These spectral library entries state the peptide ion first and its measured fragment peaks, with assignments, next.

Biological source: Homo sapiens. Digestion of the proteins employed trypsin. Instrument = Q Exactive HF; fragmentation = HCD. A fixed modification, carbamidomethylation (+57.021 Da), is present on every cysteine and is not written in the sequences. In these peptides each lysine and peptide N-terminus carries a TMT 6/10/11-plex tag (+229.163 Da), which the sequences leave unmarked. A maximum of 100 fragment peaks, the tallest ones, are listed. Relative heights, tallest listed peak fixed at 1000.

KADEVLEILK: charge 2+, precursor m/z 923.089
```text
(110.072 52)
(120.081 31)
(136.076 100)
(155.082 47)
(155.126 29)
(157.097 25)
(169.134 145)
(173.150 51)
(176.160 22)
(176.166 30)
(183.149 105)
(186.124 37)
(186.153 44)
(188.160 30)
(188.166 23)
(197.129 42)
(211.144 33)
(214.119 62)
(226.155 36)
(230.170 573) (cleaved tag)
(230.177 256)
(237.123 76)
(240.098 20)
(248.181 74)
(254.150 73)
(257.124 23)
(265.118 27)
(271.140 43)
(282.177 21)
(296.174 36)
(297.156 40)
(311.171 23)
(323.217 55)
(325.187 34)
(325.223 21)
(337.187 35)
(344.214 20)
(365.247 28)
(370.209 28)
(376.276 255) (y1+)
(384.296 120)
(387.249 23)
(393.141 22)
(393.241 114)
(415.251 20)
(422.203 22)
(450.262 31)
(451.771 22)
(466.293 36)
(473.329 112)
(476.277 20)
(480.346 133)
(481.349 1000)
(486.288 33)
(487.363 52)
(489.360 111) (y2+)
(494.288 262)
(501.305 27) (b5++)
(502.278 79)
(557.848 29) (b6++)
(559.434 50) (a1+)
(587.429 122) (b1+)
(594.433 27)
(602.444 80) (y3+)
(622.369 103) (b7++)
(658.465 34) (b2+)
(662.414 74)
(690.409 209)
(690.482 28)
(691.486 189)
(707.435 36)
(731.487 41) (y4+)
(773.492 216) (b3+)
(790.472 46)
(818.467 188)
(835.493 34)
(844.569 38) (y5+)
(874.539 27) (a4+)
(902.535 110) (b4+)
(918.529 39)
(920.556 31)
(946.526 140)
(973.610 43) (a5+)
(986.522 32)
(1001.604 85) (b5+)
(1003.547 203)
(1072.681 46) (y7+)
(1089.612 27)
(1114.688 61) (b6+)
(1171.677 28)
(1199.671 40)
(1215.735 33) (a7+)
(1243.730 154) (b7+)
(1256.693 30)
(1258.748 24) (y9+)
(1356.816 62) (b8+)
(1469.896 33) (b9+)
(1687.045 31)
(1688.043 62)
(1691.052 85)
```
Match confidence: confident, 99%

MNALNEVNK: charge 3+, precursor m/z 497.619
```text
(110.069 22)
(110.072 471)
(112.087 31)
(116.071 21)
(120.081 123)
(136.076 74)
(156.077 22)
(157.126 45)
(158.092 40)
(159.092 22)
(169.097 24)
(173.150 49)
(175.119 110)
(176.160 35)
(176.166 49)
(178.134 35)
(181.109 21)
(183.113 46)
(183.149 24)
(185.056 42)
(185.127 52) (int AL)
(186.153 48)
(188.160 52)
(188.166 30)
(193.142 52)
(199.071 21)
(201.123 41)
(208.660 99)
(216.098 35) (int NE-CO)
(216.144 29)
(223.155 53)
(226.082 129) (int NE-H2O)
(228.134 23) (int LN)
(230.170 904) (cleaved tag)
(230.177 247)
(234.124 28)
(244.093 91) (int NE)
(248.181 448)
(248.187 99)
(251.150 34)
(273.212 35)
(280.129 24)
(289.207 27)
(298.211 33)
(301.207 22)
(302.702 34)
(306.636 29)
(313.243 22)
(315.259 34)
(331.254 29)
(333.215 50) (a1+)
(339.248 39)
(343.254 53)
(361.210 185) (b1+)
(375.272 20)
(376.276 444) (y1+)
(380.261 31)
(384.297 157)
(386.261 21)
(388.727 27)
(402.770 21)
(414.292 22)
(430.287 29)
(441.318 73)
(444.289 39)
(447.259 93) (a2+)
(447.313 21)
(451.733 21)
(464.272 20) (y6-H2O++)
(473.292 151) (y2-NH3+)
(474.251 26)
(475.254 714) (b2+)
(489.316 28)
(489.360 22)
(490.319 809) (y2+)
(504.335 36)
(506.287 23)
(518.296 442) (a3+)
(529.272 29)
(545.289 47)
(546.291 1000) (b3+)
(551.320 138)
(554.403 21)
(560.324 20)
(589.326 23)
(589.387 211) (y3+)
(607.337 27)
(631.379 97) (a4+)
(659.374 308) (b4+)
(700.420 29) (y4-H2O+)
(718.431 46) (y4+)
(728.396 24)
(745.421 48) (a5+)
(773.417 290) (b5+)
(832.474 29) (y5+)
(854.457 27)
(874.465 63) (a6+)
(881.513 24)
(885.435 34) (b6-NH3+)
(902.459 87) (b6+)
```
Match confidence: confident, 99%